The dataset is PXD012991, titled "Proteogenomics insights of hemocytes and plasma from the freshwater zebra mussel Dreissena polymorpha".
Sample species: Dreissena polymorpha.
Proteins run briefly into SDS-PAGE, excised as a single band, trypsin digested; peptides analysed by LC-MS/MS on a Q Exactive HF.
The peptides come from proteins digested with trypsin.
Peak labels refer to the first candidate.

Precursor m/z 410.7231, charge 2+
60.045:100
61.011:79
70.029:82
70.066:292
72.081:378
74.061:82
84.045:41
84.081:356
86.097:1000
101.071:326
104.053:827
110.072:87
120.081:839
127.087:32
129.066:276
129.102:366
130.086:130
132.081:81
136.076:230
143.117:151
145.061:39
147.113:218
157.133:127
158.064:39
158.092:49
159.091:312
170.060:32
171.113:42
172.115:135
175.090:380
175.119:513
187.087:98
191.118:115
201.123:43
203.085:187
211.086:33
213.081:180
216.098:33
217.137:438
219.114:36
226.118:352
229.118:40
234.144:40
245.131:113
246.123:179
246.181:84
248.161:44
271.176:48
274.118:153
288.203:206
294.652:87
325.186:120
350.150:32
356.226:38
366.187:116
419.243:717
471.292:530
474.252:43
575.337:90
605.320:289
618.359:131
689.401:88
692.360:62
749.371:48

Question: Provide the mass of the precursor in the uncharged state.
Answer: In daltons, 819.432, from (m/z − 1.00728) × 2.

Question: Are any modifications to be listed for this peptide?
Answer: No.

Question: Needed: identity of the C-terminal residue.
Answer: Residue: lysine (K).

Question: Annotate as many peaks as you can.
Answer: 147.113 = y1 | 246.181 = y2 | 471.292 = y4 | 618.359 = y5 | 689.401 = y6 | 203.085 = b2 | 350.150 = b3 | 129.102 = y1-H2O | 130.086 = y1-NH3 | 356.226 = y3-H2O | 175.090 = a2 | 325.186 = PQV internal | 70.066 = immonium P | 72.081 = immonium V | 84.045 = immonium Q-NH3 | 84.081 = immonium K-NH3 | 101.071 = immonium Q | 104.053 = immonium M | 120.081 = immonium F

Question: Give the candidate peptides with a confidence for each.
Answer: MAFPQVK (confidence 98%)

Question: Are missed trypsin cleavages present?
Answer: There are none.